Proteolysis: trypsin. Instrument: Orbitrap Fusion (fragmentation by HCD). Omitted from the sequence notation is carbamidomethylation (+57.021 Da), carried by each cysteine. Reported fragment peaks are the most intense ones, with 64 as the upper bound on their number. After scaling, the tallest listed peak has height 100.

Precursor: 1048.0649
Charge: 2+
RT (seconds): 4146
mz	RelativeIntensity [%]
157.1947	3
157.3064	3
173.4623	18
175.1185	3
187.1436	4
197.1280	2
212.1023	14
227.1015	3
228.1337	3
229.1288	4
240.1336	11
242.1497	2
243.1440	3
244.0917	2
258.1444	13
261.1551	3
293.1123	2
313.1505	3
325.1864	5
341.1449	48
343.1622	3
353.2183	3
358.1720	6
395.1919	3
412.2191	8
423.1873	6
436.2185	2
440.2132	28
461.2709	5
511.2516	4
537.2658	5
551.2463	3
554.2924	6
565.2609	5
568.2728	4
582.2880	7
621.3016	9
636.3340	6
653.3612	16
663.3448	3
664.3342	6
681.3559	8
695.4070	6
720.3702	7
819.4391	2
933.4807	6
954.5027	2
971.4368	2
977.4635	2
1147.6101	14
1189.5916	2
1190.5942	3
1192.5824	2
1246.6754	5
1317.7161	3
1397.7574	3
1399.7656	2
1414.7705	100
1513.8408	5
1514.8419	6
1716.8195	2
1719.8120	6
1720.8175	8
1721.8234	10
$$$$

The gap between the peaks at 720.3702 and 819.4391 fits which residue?
A residue mass of 99.0684, that of valine (V), matches the observed gap of 99.0689.

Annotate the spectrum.
461.2709 y5 | 621.3016 y6 +C | 720.3702 y7 +V | 819.4391 y8 +V | 933.4807 y9 +N | 1147.6101 y11 +TL | 1246.6754 y12 +V | 1317.7161 y13 +A | 1414.7705 y14 +P | 1513.8408 y15 +V | 242.1497 b3 +AGL | 582.2880 b6 +PNE | 681.3559 b7 +V | 436.2185 b5-NH3 | 565.2609 b6-NH3 | 663.3448 b7-H2O | 664.3342 b7-NH3 | 554.2924 a6 | 653.3612 a7 | 240.1336 internal SGL-H2O | 258.1444 internal SGL | 325.1864 internal LPN | 341.1449 internal PNE | 343.1622 internal NEV | 440.2132 internal PNEV | 537.2658 internal PNEVP | 1514.8419 y15 isotope

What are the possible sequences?
AGLPNEVPAVTLNVVCGSGLK 99%

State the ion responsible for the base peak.
The signal at m/z 1414.7705 corresponds to y14, namely the last 14 residues (PAVTLNVVCGSGLK), charge 1+.

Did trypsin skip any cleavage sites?
None present.